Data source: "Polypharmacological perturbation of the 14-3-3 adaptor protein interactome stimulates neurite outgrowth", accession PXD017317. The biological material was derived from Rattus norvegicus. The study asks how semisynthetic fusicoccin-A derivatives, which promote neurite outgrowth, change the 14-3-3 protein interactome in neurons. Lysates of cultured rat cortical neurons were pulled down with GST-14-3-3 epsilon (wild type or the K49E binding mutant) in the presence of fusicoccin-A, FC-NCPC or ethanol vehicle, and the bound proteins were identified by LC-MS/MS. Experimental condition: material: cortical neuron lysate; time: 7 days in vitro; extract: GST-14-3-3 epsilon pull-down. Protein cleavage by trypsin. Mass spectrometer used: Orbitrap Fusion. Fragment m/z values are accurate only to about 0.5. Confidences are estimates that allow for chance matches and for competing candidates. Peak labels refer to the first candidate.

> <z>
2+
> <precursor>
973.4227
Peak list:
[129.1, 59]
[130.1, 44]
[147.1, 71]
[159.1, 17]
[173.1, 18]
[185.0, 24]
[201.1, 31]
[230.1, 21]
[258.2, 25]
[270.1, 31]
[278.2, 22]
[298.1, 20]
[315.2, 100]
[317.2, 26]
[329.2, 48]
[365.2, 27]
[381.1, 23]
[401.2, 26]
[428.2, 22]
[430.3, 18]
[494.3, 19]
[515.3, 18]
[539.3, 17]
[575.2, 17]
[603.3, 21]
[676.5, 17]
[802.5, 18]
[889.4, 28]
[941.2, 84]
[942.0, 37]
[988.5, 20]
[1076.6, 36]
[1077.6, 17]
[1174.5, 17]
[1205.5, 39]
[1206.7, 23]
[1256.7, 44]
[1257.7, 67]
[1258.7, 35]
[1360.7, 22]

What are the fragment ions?
315.2 = y3; 147.1 = y1; 129.1 = y1-H2O; 329.2 = b3; 201.1 = b2; 889.4 = y9; 1360.7 = y14; 298.1 = y3-NH3; 988.5 = y10; 173.1 = a2; 515.3 = b4; 430.3 = y4; 802.5 = y8; 159.1 = imm W; 1174.5 = y12

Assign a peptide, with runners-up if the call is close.
AEQWADAADVSGADEDPAK - almost certain

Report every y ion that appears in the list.
y1, y3, y4, y8, y9, y10, y12 and y14.